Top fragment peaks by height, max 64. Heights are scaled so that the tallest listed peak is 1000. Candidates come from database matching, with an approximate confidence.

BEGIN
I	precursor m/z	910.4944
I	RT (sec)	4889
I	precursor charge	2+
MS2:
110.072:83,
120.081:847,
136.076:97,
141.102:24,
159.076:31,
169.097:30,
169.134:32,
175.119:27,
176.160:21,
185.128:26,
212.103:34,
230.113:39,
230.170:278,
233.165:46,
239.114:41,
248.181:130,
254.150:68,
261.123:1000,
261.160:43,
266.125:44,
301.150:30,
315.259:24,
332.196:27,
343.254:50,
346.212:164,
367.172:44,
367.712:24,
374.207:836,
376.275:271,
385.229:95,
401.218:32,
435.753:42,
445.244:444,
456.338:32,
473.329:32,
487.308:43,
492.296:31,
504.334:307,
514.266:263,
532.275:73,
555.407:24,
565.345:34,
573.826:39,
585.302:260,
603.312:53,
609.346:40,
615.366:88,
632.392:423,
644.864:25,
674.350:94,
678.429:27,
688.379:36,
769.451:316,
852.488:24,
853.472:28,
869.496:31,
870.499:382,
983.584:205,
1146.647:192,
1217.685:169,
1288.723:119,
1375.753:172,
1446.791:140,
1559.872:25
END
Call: [Acetyl]-AFLASAAYLTHQQK[TMT6plex] 99%
Molecular formula: C81[13C]4H131N20[15N]O23 | Precursor mass error: -4.9 ppm | Cleavages seen: 12 of 13 | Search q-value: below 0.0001 | Protein: NADH dehydrogenase [ubiquinone] 1 beta subcomplex subunit 9 (NDUFB9, F7CIH7) | Species: Equus caballus | Neutral mass: 1818.974 Da | Order not fixed by the main ion series: A1-F2
Peaks accounted for:
ion	m/z
y1	376.275
y2	504.334
y3	632.392
y4	769.451
y5	870.499
y6	983.584
y7	1146.647
y7(2+)	573.826
y8	1217.685
y8(2+)	609.346
y9	1288.723
y9(2+)	644.864
y10	1375.753
y10(2+)	688.379
y11	1446.791
y12	1559.872
b2	261.123
b3	374.207
b4	445.244
b5	532.275
b6	603.312
b7	674.350
y2-NH3	487.308
y3-NH3	615.366
y5-H2O	852.488
y5-NH3	853.472
b5-H2O	514.266
b6-H2O	585.302
a3	346.212
int. AS	159.076
int. LA	185.128
int. ASA-H2O	212.103
int. ASA	230.113
int. FL-CO	233.165
int. TH	239.114
int. FL	261.160
int. HQ	266.125
int. ASAA	301.150
int. FLA	332.196
int. THQ	367.172
H immonium	110.072
F immonium	120.081
Y immonium	136.076
tag ion	230.170

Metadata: Material from Equus caballus was analysed. Sample conditions: strain: Warmblood; material: gluteus medius muscle; mixed groups: myofibrillar myopathy and control horses in one TMT10 set; extract: RIPA buffer protein extract, tryptic peptides. Digest: trypsin. Note that the instrument was Q Exactive HF.